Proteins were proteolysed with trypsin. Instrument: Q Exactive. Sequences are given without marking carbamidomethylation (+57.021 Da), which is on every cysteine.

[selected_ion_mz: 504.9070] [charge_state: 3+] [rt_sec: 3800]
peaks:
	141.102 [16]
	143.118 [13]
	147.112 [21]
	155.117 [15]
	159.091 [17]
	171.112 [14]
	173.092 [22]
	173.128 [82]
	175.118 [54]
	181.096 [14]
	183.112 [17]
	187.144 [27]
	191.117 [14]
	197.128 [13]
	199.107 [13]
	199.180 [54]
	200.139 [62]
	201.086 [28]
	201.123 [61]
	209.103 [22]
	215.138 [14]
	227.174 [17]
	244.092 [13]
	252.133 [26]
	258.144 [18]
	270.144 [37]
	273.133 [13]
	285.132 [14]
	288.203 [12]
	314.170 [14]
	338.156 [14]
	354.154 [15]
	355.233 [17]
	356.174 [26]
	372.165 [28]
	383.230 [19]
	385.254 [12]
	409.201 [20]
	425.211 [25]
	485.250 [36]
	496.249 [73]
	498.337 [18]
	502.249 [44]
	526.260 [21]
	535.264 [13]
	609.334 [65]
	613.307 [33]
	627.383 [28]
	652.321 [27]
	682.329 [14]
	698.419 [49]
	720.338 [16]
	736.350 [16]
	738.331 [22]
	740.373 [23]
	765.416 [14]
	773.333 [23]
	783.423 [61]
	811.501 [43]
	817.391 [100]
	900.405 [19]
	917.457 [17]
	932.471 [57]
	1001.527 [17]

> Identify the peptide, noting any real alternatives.
HAYLQCMLASYR
Probability correct: 99%

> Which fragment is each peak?
* 175.12 = y1
* 425.21 = y3
* 496.25 = y4
* 609.33 = y5
* 740.37 = y6
* 900.41 = y7
* 209.10 = b2
* 372.17 = b3
* 485.25 = b4
* 613.31 = b5
* 773.33 = b6
* 354.15 = b3-H2O

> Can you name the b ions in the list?
b2, b3, b4, b5 and b6.

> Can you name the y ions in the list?
y1, y3, y4, y5, y6 and y7.

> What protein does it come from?
Stalled ribosome sensor GCN1 (GCN1, Q92616), residues 444 to 455.